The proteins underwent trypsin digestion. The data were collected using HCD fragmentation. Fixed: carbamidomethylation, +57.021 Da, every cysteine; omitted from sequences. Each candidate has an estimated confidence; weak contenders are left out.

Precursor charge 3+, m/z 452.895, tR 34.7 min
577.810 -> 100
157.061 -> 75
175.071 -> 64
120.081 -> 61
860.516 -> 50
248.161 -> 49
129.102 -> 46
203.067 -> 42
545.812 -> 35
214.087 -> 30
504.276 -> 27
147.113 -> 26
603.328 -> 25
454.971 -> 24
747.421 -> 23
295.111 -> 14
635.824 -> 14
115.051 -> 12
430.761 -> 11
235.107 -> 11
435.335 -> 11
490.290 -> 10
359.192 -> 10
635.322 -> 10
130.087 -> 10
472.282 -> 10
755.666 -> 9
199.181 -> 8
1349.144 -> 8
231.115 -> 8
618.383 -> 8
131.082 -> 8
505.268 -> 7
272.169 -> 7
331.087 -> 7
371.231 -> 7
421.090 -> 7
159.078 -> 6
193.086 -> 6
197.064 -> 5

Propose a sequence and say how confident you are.
SDFM[Oxidation]LEKLETK (confidence 99%)

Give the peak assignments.
imm F	120.081
y1-H2O	129.102
y1-NH3	130.087
y1	147.113
a2	175.071
b2	203.067
y2	248.161
internal FM[Oxidation]	295.111
y3-H2O	359.192
internal LEK	371.231
y7++	430.761
y4-H2O	472.282
y4	490.290
y8++	504.276
y9-CH4SO++	545.812
y9++	577.810
y10-CH4SO++	603.328
y5	618.383
y10++	635.322
y10++ M+1	635.824
y6	747.421
y7	860.516

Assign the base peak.
Ion y9++ is the peak at m/z 577.810: the last 9 residues (FMLEKLETK), charge 2+.